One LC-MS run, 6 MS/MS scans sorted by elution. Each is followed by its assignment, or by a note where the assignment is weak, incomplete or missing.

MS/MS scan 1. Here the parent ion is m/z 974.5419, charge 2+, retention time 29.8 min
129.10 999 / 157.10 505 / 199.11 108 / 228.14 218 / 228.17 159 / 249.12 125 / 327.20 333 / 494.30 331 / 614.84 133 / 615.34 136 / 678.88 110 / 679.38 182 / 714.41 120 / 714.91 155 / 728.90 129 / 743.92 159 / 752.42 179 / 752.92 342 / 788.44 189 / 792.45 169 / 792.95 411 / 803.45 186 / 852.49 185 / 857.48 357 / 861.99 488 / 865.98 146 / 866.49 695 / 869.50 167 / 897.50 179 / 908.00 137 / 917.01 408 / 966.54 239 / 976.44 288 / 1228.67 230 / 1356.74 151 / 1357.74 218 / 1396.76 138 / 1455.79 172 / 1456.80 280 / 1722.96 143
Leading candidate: GVAPTKNTVKETEVKFTV - weak
Peak identities: 129.10 a2, 157.10 b2, 228.14 b3, 327.20 int. PTK, 494.30 y4, 752.92 y13-H2O²⁺, 803.45 y14-H2O²⁺

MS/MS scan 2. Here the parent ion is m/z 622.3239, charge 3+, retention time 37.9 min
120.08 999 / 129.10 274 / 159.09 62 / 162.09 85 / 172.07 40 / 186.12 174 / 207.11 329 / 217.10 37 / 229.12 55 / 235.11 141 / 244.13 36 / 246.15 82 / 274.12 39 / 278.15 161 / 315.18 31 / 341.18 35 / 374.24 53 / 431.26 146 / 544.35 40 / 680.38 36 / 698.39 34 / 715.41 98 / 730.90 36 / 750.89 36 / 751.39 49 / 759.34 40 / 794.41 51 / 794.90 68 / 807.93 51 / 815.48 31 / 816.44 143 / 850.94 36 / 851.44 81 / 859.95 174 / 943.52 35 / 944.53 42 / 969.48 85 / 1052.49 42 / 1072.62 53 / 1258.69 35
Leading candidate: FSGNTTWKEVGNIGKNL - strong
Modified residues: none
Peak identities: 120.08 imm. F, 159.09 imm. W, 172.07 int. GN, 186.12 int. GK, 207.11 a2, 217.10 b2-H2O, 229.12 y2-NH3, 235.11 b2, 246.15 y2, 274.12 b3-H2O, 315.18 int. WK, 374.24 y3, 431.26 y4, 544.35 y5, 698.39 y7-NH3, 715.41 y7, 850.94 y16-NH3²⁺, 943.52 y9

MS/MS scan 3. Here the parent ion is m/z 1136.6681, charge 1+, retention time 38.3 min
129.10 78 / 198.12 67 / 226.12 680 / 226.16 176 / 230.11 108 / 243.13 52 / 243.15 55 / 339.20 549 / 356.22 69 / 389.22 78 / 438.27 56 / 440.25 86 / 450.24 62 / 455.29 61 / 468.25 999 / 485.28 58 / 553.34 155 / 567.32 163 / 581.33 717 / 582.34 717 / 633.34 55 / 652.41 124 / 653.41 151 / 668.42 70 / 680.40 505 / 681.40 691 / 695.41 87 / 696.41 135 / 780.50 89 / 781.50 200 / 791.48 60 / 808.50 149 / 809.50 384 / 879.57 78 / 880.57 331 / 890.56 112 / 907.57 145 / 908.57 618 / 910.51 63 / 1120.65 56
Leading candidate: not identified

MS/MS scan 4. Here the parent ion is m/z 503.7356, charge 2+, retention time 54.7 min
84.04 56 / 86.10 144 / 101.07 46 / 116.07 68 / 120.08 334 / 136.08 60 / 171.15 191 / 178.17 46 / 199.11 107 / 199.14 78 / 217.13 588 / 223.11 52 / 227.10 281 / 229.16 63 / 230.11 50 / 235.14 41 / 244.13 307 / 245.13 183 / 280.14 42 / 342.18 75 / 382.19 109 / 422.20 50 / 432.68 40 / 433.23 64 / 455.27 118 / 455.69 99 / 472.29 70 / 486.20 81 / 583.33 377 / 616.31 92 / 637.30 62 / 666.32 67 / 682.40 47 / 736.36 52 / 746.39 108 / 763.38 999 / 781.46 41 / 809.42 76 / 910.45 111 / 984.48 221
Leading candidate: GAAAALTAC(cam)GGS - very weak
Peak identities: 86.10 imm. L/I, 101.07 a2, 342.18 b5, 455.27 b6

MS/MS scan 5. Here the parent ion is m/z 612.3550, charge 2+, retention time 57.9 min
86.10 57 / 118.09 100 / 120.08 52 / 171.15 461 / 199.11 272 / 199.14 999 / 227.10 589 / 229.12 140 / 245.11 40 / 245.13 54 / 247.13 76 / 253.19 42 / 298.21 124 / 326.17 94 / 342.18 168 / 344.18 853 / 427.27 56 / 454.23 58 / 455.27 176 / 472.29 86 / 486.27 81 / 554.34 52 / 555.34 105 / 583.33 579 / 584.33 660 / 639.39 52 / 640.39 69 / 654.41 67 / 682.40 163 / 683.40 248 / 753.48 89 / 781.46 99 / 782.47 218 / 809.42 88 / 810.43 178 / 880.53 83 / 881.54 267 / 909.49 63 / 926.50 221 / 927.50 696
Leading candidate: VVVPPFLQPEV - very strong
Modified residues: none
Peak identities: 86.10 imm. L/I, 118.09 y1, 120.08 imm. F, 171.15 a2, 199.14 b2, 229.12 y2-H2O, 247.13 y2, 298.21 b3, 326.17 y3-H2O, 342.18 int. PPF, 344.18 y3, 454.23 y4-H2O, 455.27 int. PPFL, 486.27 int. PFLQ, 583.33 int. PPFLQ, 639.39 b6, 880.53 b8, 926.50 y8

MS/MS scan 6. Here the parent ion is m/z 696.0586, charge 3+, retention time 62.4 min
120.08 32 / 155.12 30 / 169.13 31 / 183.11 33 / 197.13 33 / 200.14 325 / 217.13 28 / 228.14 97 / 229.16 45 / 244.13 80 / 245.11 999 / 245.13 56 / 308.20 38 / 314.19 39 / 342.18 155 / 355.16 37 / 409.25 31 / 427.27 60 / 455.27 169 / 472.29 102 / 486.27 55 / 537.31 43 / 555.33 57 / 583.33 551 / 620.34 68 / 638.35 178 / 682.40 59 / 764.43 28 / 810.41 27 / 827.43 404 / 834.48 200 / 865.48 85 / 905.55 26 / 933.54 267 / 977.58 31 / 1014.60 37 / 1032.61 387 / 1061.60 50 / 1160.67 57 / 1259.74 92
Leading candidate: NIPPLTQTPVVVPPFLQPE - strong
Modified residues: none
Peak identities: 120.08 imm. F, 169.13 int. PV-CO, 197.13 int. PV, 200.14 a2, 217.13 int. PF-CO, 228.14 b2, 245.11 y2, 245.13 int. PF, 308.20 int. IPP, 342.18 int. PPF, 355.16 y3-H2O, 409.25 int. PPLT, 455.27 int. PPFL, 486.27 int. PFLQ, 537.31 int. PPLTQ, 583.33 int. PPFLQ, 638.35 int. PPLTQT, 764.43 b7, 810.41 y7-NH3, 827.43 y7, 865.48 b8, 1061.60 b10, 1160.67 b11, 1259.74 b12

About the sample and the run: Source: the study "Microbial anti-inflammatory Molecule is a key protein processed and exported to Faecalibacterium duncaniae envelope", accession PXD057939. Sample from Faecalibacterium duncaniae. Conditions of this sample: strain: A2-165; medium: BHIS-GAC (brain heart infusion, yeast extract, glucose, acetate, cysteine); material: culture supernatant; extract: Oasis HLB solid-phase extraction, 10 kDa filtrate (peptides); time: 25 h (late stationary phase). Digestion: none; peptides measured without protease treatment. Fragment spectra were generated by HCD and measured on Orbitrap Fusion Lumos.